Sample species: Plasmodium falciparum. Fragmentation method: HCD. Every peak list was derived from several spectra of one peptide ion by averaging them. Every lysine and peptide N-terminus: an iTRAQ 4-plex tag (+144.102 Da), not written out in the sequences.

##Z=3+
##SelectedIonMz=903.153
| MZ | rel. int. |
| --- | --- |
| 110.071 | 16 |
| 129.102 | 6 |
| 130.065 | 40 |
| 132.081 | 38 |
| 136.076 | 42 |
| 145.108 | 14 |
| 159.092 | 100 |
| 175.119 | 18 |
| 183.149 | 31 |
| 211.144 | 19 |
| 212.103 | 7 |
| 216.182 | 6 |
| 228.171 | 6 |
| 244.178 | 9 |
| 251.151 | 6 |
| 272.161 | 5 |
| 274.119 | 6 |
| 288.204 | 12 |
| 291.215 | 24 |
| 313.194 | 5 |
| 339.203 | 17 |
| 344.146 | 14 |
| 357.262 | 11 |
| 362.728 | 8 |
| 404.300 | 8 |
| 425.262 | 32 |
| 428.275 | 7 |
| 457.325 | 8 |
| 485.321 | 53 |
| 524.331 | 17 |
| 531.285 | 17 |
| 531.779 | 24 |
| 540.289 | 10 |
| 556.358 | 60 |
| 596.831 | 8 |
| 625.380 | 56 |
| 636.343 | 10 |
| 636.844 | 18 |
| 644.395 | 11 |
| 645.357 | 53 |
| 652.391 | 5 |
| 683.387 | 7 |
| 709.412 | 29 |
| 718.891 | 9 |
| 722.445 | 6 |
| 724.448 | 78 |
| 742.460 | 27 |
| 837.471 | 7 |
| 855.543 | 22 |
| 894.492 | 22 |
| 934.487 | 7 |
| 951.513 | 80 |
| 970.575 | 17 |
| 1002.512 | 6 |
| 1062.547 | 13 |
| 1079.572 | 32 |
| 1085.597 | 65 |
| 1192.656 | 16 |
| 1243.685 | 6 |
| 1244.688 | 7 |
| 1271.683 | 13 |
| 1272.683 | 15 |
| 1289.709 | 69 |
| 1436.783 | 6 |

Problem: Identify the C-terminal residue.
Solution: Residue: arginine (R).

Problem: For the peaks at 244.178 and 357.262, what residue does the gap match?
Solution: Gap of 113.084 observed, consistent with residue mass 113.084 for leucine or isoleucine (L/I).

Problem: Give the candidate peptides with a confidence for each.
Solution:
1. VLQASVLDDWFPLQGGQGQVHLR: 0.99

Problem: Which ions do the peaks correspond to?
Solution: W immonium = 159.092 | y9 = 951.513 | b6-H2O = 724.448 | y12 = 1289.709 | b9 = 1085.597 | b4 = 556.358 | b5-H2O = 625.380 | b3 = 485.321 | y12²⁺ = 645.357 | y3 = 425.262 | y10 = 1079.572 | internal PL-CO = 183.149 | y6 = 709.412 | b6 = 742.460 | y10-NH3²⁺ = 531.779 | y8 = 894.492 | b7 = 855.543 | internal PL = 211.144 | y1 = 175.119 | y12-NH3²⁺ = 636.844 | b8 = 970.575 | internal PLQ = 339.203 | y4 = 524.331 | H immonium = 110.071 | y11 = 1192.656 | y12-NH3 = 1272.683 | internal LDD = 344.146 | whole tag = 145.108 | y10-NH3 = 1062.547 | b10 = 1271.683 | y2 = 288.204 | b2 = 357.262 | y10²⁺ = 540.289 | y13²⁺ = 718.891 | b1 = 244.178 | a3 = 457.325 | y11²⁺ = 596.831 | y9-NH3 = 934.487 | y7 = 837.471 | a10 iso1 = 1244.688 | y13 = 1436.783 | a1 = 216.182 | a10 = 1243.685 | internal HL = 251.151 | y5 = 652.391

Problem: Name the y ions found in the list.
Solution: y1, y2, y3, y4, y5, y6, y7, y8, y9, y10, y11, y12 and y13.

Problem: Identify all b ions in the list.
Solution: b1, b2, b3, b4, b6, b7, b8, b9 and b10.